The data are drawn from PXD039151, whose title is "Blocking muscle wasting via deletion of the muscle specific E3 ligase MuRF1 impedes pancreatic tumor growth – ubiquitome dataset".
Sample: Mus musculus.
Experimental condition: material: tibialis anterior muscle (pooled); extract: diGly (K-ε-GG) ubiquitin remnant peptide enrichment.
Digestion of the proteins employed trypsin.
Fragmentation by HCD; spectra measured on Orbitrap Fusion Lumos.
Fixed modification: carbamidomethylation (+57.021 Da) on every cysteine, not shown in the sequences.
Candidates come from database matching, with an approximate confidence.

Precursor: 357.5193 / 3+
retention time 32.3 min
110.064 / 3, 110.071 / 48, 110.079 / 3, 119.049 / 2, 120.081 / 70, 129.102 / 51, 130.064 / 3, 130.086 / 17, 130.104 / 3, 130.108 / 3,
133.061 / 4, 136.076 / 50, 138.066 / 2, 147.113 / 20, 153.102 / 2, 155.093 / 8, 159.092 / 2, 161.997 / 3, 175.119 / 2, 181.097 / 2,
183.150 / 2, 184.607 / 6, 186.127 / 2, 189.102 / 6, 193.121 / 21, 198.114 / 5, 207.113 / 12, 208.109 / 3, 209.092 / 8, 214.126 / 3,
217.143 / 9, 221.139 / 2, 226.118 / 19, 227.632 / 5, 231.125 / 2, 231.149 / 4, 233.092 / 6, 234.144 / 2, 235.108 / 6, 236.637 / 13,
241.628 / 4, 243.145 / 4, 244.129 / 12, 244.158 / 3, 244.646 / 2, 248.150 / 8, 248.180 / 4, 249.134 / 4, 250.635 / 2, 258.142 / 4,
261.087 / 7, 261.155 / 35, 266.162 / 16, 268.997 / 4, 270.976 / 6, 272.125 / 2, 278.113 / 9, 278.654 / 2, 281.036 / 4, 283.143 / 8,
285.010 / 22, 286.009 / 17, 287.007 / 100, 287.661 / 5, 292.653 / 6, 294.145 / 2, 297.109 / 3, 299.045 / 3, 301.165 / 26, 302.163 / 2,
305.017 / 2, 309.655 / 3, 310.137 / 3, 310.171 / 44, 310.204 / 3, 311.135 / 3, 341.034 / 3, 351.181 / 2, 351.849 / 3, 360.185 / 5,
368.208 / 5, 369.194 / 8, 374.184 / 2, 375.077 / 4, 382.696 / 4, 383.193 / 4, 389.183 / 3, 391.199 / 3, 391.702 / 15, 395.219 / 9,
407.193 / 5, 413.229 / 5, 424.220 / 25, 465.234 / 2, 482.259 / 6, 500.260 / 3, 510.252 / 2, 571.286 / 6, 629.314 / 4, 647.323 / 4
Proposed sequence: HKFSFYNK - 99%
Formula: C52H71N13O12 | Theoretical neutral mass: 1069.5345 Da | Precursor mass error: +1.5 ppm | Backbone bonds with an ion: 6 of 7 | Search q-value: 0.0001 | Protein match: Titin (Ttn, A2ASS6) | Protein positions: 6638-6645 | Observed mass: 1069.536 Da | Order not shown by the fragments: H1-K2
Peak assignments:
147.113: y1
261.155: y2
424.220: y3
571.286: y4
266.162: b2
413.229: b3
500.260: b4
250.635: b4 2+
647.323: b5
129.102: y1-H2O
130.086: y1-NH3
243.145: y2-H2O
244.129: y2-NH3
407.193: y3-NH3
248.150: b2-H2O
249.134: b2-NH3
395.219: b3-H2O
198.114: b3-H2O 2+
241.628: b4-H2O 2+
629.314: b5-H2O
110.071: immonium H
120.081: immonium F
136.076: immonium Y
130.104: y1-H2O isotope